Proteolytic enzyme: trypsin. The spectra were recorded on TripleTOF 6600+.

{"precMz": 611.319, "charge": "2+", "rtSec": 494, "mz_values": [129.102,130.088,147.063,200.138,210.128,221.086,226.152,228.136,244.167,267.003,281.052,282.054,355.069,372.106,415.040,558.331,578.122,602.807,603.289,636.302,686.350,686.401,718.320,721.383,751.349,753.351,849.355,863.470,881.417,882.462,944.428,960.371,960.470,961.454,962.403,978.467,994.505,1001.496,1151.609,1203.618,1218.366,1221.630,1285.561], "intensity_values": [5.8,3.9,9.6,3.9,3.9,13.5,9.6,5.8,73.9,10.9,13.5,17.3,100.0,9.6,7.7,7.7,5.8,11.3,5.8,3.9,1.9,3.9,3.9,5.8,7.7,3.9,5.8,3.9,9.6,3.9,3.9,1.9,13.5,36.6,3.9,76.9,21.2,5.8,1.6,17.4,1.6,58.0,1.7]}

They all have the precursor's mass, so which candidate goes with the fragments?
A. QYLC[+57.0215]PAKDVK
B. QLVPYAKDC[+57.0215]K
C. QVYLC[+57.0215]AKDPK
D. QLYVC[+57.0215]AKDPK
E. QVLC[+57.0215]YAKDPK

QVLC[+57.0215]YAKDPK, option E. Matching the b and y ions to the spectrum gives 0 for A, 1 for B, 5 for C, 3 for D and 7 for E.

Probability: 0.99
Annotated peaks: 129.102: y1-18, 130.088: y1-17, 200.138: a2, 210.128: b2-18, 228.136: b2, 244.167: y2, 558.331: y5, 602.807: parent-17^2, 718.320: b6-17, 721.383: y6, 881.417: y7, 960.470: b8-18, 961.454: b8-17, 978.467: b8, 994.505: y8, 1221.630: parent